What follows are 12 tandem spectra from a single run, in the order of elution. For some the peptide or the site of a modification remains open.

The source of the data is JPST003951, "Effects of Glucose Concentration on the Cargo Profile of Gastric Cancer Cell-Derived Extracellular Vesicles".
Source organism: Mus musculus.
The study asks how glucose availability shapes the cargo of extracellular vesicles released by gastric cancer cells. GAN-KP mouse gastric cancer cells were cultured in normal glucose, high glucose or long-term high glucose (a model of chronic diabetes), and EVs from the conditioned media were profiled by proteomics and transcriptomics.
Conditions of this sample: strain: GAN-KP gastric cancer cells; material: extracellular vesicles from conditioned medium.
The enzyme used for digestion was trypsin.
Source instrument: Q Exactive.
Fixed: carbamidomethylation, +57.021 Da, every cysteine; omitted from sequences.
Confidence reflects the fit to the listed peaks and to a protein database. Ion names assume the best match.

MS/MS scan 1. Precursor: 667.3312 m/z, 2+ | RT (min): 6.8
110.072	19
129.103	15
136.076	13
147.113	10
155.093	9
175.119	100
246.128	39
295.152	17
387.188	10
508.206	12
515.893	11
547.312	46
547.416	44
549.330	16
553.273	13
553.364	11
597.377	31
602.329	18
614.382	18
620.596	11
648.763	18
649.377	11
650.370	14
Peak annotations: nothing assigned
Sequence: unassigned

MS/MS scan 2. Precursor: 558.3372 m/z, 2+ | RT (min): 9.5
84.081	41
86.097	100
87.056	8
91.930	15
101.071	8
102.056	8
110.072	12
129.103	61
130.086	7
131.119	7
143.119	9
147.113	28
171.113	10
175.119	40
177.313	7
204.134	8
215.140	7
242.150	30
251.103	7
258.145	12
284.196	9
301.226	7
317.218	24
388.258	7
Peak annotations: nothing assigned
Sequence: no reliable match

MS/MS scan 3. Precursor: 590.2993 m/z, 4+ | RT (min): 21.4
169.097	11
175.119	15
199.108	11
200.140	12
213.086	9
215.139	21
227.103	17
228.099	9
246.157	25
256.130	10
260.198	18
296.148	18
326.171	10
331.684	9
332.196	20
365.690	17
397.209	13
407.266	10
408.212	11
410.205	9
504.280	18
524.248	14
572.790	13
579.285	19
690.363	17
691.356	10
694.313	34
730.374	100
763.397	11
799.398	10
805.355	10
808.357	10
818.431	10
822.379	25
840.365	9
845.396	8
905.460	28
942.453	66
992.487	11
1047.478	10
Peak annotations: nothing assigned
Sequence: no confident match

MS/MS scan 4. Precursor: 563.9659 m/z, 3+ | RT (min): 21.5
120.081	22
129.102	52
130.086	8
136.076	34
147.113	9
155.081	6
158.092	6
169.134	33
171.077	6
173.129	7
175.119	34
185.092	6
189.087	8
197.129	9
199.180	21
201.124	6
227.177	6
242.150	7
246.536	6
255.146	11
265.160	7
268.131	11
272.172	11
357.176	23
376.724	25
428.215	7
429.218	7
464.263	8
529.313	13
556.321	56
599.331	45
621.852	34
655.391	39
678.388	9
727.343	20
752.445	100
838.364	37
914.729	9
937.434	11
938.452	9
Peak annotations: nothing assigned
Sequence: no confident match

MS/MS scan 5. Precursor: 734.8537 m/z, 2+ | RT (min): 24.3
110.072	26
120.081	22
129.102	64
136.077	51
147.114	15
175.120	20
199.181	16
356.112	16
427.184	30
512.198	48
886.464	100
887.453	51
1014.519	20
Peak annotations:
y1 +K 147.114
y8 886.464
y10 +GA 1014.519
b3 +[Gln->pyro-Glu]-QED 356.112
b5 +VG 512.198
y1-H2O 129.102
Sequence: [Gln->pyro-Glu]-QEDVGAPLEQSGQK - 90%

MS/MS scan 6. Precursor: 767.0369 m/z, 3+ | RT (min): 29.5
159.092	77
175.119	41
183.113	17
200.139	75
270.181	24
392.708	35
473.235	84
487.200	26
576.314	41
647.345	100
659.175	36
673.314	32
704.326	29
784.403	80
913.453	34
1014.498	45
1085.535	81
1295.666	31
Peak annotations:
y1 +R 175.119
y5 576.314
y6 +A 647.345
y7 +H 784.403
y7++ 392.708
y8 +E 913.453
y9 +T 1014.498
y10 +A 1085.535
b2 +AK 200.139
b2-NH3 183.113
imm(W) 159.092
Sequence: AKLDNLDEEWATEHASQVSR - 90%

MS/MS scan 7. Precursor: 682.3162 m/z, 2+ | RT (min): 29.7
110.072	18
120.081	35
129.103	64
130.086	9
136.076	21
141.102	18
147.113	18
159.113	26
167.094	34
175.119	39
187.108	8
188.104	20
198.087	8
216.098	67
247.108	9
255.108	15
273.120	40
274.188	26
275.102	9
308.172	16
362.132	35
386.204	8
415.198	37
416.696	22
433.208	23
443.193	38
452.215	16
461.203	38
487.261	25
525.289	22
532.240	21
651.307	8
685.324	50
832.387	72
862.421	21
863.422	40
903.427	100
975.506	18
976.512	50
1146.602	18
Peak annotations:
y1 +R 175.119
y2 +V 274.188
y4 +NH 525.289
y5 +C 685.324
y6 +F 832.387
y6++ 416.696
y7 +A 903.427
y7++ 452.215
b2 +[Gln->pyro-Glu]-QY 275.102
b3 +S 362.132
b4 +V 461.203
b5 +A 532.240
b4-H2O 443.193
a2 247.108
a4 433.208
internal-SV-CO 159.113
internal-SV 187.108
imm(H) 110.072
imm(F) 120.081
imm(Y) 136.076
Sequence: [Gln->pyro-Glu]-QYSVAFCNHVR - 99%

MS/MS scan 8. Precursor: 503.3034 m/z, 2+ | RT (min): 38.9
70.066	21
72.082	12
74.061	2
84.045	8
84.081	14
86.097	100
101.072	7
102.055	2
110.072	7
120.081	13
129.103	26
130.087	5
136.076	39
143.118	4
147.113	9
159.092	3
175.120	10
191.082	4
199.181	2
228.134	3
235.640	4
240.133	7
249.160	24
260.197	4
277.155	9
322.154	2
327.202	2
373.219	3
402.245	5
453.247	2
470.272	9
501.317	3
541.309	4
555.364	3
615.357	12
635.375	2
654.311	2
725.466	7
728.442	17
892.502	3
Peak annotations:
y1 +R 175.120
y3 +LN 402.245
y4 +V 501.317
y5 +N 615.357
y6 +L 728.442
b2 +LY 277.155
a2 249.160
internal-LN 228.134
internal-LNV 327.202
imm(V) 72.082
imm(L/I) 86.097
imm(Y) 136.076
Sequence: LYLNVLNR via the M+1 peak - 75%; alternatively another sequence or form - 25%

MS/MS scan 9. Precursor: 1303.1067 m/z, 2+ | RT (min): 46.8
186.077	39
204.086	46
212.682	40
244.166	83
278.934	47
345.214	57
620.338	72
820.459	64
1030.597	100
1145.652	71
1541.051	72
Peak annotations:
y2 +PK 244.166
y3 +T 345.214
y5 +QF 620.338
y7 +TV 820.459
y9 +PI 1030.597
Sequence: LDANDLGGPCSSNCNPITVQFTPK - 60%; alternatively another sequence or form - 40%

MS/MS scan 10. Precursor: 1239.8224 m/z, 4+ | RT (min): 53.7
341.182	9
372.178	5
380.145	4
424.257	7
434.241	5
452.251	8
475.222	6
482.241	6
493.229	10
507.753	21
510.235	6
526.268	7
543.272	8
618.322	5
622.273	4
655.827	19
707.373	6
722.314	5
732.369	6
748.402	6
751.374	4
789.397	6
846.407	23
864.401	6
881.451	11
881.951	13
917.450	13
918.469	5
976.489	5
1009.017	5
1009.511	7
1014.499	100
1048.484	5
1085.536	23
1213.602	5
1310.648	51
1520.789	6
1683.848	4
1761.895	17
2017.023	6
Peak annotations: nothing assigned
Sequence: unknown

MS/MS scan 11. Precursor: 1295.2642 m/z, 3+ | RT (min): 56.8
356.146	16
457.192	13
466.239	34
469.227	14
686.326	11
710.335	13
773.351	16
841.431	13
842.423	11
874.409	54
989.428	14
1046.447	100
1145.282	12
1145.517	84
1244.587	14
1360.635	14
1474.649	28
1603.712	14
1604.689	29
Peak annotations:
y3 +YQR 466.239
y5 +GY 686.326
y6 +S 773.351
y7 +T 874.409
y8 +D 989.428
y9 +G 1046.447
y10 +V 1145.517
y11 +V 1244.587
y13 +DD 1474.649
b4 457.192
b8 841.431
b7-H2O 710.335
internal-PEE 356.146
internal-PEEL 469.227
Sequence: TPEELSAIKQVYEEEYGSNLEDDVVGDTSGYYQR - 90%

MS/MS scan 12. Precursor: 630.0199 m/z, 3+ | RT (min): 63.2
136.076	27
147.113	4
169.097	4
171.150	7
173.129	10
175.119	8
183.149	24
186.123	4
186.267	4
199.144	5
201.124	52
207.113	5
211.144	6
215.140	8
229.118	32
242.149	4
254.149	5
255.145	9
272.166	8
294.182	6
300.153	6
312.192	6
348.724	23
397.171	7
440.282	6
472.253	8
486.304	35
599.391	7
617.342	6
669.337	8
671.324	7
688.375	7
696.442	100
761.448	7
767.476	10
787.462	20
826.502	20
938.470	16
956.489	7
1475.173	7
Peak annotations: nothing assigned
Sequence: none found